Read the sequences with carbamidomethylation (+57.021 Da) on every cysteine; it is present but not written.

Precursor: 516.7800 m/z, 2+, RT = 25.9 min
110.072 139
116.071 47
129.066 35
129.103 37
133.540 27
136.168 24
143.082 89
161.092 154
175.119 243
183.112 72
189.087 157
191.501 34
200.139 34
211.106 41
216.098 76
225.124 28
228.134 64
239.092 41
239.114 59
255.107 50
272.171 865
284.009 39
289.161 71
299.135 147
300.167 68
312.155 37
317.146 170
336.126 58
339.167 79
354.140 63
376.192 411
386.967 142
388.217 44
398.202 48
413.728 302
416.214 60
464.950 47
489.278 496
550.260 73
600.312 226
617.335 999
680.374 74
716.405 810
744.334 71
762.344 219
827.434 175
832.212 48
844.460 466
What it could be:
1. TSQVQLSNR (good, 90%)
Mods: none
Chemical formula: C41H73N15O16
Monoisotopic mass: 1031.5360 Da
Error: +9.2 ppm
Cleavages seen: 7 of 8
Protein match: Ubiquitin-conjugating enzyme E2 variant 3 (UEVLD, Q8IX04)
Protein positions: 367-375
Organism: Homo sapiens
Stretches of unproven order: T1-S2
Peaks accounted for:
161.092 a2
175.119 y1
189.087 b2
200.139 int(QV-CO)
216.098 int(SQ)
228.134 int(QV)
289.161 y2
299.135 b3-H2O
300.167 y5-H2O²⁺
317.146 b3
376.192 y3
388.217 a4
398.202 b4-H2O
413.728 y7-H2O²⁺
416.214 b4
489.278 y4
600.312 y5-NH3
617.335 y5
716.405 y6
827.434 y7-NH3
844.460 y7

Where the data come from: organism=Homo sapiens. Fragmentation: HCD.